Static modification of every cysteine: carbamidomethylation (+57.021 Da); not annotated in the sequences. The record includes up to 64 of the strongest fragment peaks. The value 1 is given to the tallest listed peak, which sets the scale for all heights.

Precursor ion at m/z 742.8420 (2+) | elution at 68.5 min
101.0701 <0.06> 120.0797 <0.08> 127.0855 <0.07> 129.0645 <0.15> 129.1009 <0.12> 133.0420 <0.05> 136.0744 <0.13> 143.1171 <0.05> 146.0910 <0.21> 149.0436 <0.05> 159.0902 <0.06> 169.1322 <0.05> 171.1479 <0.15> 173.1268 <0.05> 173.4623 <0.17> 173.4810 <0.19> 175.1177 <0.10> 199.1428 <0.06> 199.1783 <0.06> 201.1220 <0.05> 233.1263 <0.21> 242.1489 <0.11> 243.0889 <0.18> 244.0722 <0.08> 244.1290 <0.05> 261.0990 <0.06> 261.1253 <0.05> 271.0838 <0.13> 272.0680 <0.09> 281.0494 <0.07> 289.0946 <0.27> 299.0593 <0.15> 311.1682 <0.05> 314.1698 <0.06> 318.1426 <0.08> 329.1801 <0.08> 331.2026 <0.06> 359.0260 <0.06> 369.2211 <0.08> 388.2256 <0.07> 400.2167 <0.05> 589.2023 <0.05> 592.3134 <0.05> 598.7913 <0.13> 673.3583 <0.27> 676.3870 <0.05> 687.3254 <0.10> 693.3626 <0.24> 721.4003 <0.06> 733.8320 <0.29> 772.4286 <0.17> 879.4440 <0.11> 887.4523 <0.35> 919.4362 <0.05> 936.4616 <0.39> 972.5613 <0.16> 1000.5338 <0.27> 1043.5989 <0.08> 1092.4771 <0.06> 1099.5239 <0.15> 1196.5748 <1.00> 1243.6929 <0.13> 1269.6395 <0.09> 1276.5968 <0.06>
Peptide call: QCPYGWTNFGVR (prob. 99%)
Share of listed intensity explained: 44% | Bond coverage: 8 of 11 | Observed mass: 1483.669 Da
Fragment matches:
101.0701 <0.06> [a1] 120.0797 <0.08> [F immonium] 127.0855 <0.07> [?] 129.0645 <0.15> [?] 129.1009 <0.12> [?] 133.0420 <0.05> [C(cam) immonium] 136.0744 <0.13> [Y immonium] 143.1171 <0.05> [?] 146.0910 <0.21> [?] 149.0436 <0.05> [?] 159.0902 <0.06> [W immonium] 169.1322 <0.05> [?] 171.1479 <0.15> [?] 173.1268 <0.05> [?] 173.4623 <0.17> [?] 173.4810 <0.19> [?] 175.1177 <0.10> [y1] 199.1428 <0.06> [?] 199.1783 <0.06> [?] 201.1220 <0.05> [?] 233.1263 <0.21> [?] 242.1489 <0.11> [?] 243.0889 <0.18> [?] 244.0722 <0.08> [?] 244.1290 <0.05> [?] 261.0990 <0.06> [a2] 261.1253 <0.05> [?] 271.0838 <0.13> [b2-H2O] 272.0680 <0.09> [b2-NH3] 281.0494 <0.07> [?] 289.0946 <0.27> [b2] 299.0593 <0.15> [?] 311.1682 <0.05> [?] 314.1698 <0.06> [?] 318.1426 <0.08> [internal PYG] 329.1801 <0.08> [?] 331.2026 <0.06> [y3] 359.0260 <0.06> [?] 369.2211 <0.08> [?] 388.2256 <0.07> [?] 400.2167 <0.05> [?] 589.2023 <0.05> [b5-NH3] 592.3134 <0.05> [y5] 598.7913 <0.13> [y10++] 673.3583 <0.27> [?] 676.3870 <0.05> [?] 687.3254 <0.10> [?] 693.3626 <0.24> [y6] 721.4003 <0.06> [?] 733.8320 <0.29> [parent-H2O++] 772.4286 <0.17> [?] 879.4440 <0.11> [y7] 887.4523 <0.35> [?] 919.4362 <0.05> [y8-NH3] 936.4616 <0.39> [y8] 972.5613 <0.16> [?] 1000.5338 <0.27> [?] 1043.5989 <0.08> [?] 1092.4771 <0.06> [?] 1099.5239 <0.15> [y9] 1196.5748 <1.00> [y10] 1243.6929 <0.13> [?] 1269.6395 <0.09> [?] 1276.5968 <0.06> [?]

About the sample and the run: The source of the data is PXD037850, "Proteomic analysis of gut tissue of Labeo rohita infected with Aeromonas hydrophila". The sample derives from Labeo rohita. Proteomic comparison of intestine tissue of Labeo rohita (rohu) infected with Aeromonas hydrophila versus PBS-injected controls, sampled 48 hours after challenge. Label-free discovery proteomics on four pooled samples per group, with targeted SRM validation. Sample details: material: intestine tissue; treatment: vehicle (PBS injection); time: 48 hours post infection. Protease used: trypsin. Data were collected with HCD fragmentation on Orbitrap Fusion.